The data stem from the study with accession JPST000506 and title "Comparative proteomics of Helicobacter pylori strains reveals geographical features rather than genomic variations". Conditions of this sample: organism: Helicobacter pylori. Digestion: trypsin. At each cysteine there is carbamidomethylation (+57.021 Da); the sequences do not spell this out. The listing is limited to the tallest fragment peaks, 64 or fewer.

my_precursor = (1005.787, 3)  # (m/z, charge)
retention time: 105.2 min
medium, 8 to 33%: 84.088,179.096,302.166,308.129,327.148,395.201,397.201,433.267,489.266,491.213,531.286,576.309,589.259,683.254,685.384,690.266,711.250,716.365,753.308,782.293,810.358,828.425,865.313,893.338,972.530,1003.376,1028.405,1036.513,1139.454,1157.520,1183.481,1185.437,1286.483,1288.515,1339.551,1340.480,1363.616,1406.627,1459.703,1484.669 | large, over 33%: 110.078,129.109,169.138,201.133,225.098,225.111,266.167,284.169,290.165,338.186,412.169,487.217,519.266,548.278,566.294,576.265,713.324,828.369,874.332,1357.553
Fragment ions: 225.098 is b2+, 284.169 is y2+, 338.186 is b3+, 395.201 is y3-H2O+, 433.267 is b4-H2O+, 489.266 is LLDF internal, 491.213 is LDFD internal, 548.278 is b5-H2O+, 566.294 is b5+, 576.265 is y4+, 713.324 is y5+, 810.358 is b7-H2O+, 828.369 is b7+, 1036.513 is b9-NH3+, 1139.454 is y8-H2O+, 1157.520 is y8+, 1286.483 is y9+, 1339.551 is y10-H2O+, 1357.553 is y10+, 1459.703 is b13+
Best candidate: HSLLDFDKPVSYGAQAEEEWHYEHK
How sure: 90%
Other contenders: -
Mods: none
Formula: C137H191N35O43
Calculated mass: 3014.3835 Da
Matched intensity: 35%
Bonds covered: 11 of 24
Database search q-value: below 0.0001
Neutral mass: 3014.339 Da